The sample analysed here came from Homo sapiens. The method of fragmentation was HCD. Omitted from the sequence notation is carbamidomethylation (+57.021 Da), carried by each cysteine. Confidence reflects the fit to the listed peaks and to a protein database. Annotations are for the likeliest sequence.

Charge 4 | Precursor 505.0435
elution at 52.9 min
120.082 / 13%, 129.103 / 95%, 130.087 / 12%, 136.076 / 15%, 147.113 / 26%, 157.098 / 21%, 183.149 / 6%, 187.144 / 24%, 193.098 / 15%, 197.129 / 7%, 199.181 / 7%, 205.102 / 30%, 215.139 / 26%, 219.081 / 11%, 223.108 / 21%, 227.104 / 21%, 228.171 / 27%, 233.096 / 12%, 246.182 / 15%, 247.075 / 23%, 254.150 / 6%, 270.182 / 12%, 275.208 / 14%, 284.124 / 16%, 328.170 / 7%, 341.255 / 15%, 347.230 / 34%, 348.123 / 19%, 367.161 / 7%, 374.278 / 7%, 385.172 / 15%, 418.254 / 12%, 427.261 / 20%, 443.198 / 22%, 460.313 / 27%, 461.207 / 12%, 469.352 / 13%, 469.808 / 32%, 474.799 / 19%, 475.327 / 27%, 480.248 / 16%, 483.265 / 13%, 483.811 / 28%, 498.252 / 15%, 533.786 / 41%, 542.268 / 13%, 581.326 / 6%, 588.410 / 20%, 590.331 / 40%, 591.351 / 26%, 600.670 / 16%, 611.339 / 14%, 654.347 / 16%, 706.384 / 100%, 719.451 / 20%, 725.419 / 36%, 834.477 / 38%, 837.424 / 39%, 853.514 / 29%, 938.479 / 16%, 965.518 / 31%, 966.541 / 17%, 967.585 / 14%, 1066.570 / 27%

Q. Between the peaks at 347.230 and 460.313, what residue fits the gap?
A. The gap is 113.083, which matches leucine or isoleucine (L/I), residue mass 113.084.

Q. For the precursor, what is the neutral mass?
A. Neutral mass: 2016.145 Da; formula: (m/z − 1.00728) × 4.

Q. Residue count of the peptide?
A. The peptide has 18 residues.

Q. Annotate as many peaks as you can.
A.
y1: 147.11
y2: 246.18
y3: 347.23
y4: 460.31
y5: 591.35
y6: 706.38
y7: 837.42
y8: 938.48
b2: 228.17
b4: 469.35
b8: 853.51
b8^2+: 427.26
y1-H2O: 129.10
y1-NH3: 130.09
b8-H2O^2+: 418.25
b9-H2O^2+: 474.80
int. PEG: 284.12
int. VKI: 341.26
int. TMD: 348.12
int. PEGT: 385.17
int. LTMD: 461.21
int. PEGTIL: 611.34

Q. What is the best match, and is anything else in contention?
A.
  KVKIPEGTILTMDMLTVK (prob. 0.99)

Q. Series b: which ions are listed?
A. b2, b4 and b8.

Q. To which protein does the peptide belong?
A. N-acetylneuraminate-9-phosphate synthase (NANS, Q9NR45), residues 298 to 315.

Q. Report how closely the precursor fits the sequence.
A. The theoretical value, m/z 505.0414, yields a relative error of +4.3 ppm.

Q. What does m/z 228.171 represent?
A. m/z 228.171 represents b2, namely the first 2 residues (KV), charge 1+.